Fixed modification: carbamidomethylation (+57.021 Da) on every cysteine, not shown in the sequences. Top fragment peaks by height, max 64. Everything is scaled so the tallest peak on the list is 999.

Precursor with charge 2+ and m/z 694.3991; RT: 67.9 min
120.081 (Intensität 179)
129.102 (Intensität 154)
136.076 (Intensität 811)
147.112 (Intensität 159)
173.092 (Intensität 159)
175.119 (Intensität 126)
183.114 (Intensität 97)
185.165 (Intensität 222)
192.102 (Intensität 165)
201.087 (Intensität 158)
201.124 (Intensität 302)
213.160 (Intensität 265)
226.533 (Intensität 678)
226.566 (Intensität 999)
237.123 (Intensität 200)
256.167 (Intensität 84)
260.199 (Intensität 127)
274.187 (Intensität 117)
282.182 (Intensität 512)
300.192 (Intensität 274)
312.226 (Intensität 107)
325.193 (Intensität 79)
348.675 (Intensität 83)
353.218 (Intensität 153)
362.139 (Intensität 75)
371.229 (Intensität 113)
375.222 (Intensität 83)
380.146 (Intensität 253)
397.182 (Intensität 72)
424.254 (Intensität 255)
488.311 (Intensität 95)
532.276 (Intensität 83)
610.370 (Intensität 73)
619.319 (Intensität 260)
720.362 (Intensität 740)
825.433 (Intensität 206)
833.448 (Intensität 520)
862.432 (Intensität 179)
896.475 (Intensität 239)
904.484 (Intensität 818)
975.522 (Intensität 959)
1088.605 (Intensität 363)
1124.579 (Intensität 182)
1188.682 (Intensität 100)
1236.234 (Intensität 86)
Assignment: LSVLAAITSTQQR, confident, 99%
Theoretical neutral mass: 1386.7831 Da
Precursor error: +0.4 ppm
Matched intensity: 47%
Bonds covered: 8 of 12
Measured neutral mass: 1386.784 Da
Order not fixed by the main ion series: L1-S2, S9-Q12
Annotated peaks: y9 at 975.522; y8 at 904.484; y6 at 720.362; y7 at 833.448; b3-H2O at 282.182; y10 at 1088.605; b2 at 201.124; b3 at 300.192; internal-VL at 213.160; y5 at 619.319; internal-VL-CO at 185.165; y1 at 175.119; internal-SVLA at 371.229; b2-H2O at 183.114; internal-LAA at 256.167

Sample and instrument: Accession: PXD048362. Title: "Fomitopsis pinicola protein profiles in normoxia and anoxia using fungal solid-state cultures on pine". The sample was taken from Fomitopsis pinicola. Digestion was done with trypsin. MS/MS acquired on Orbitrap Exploris 480.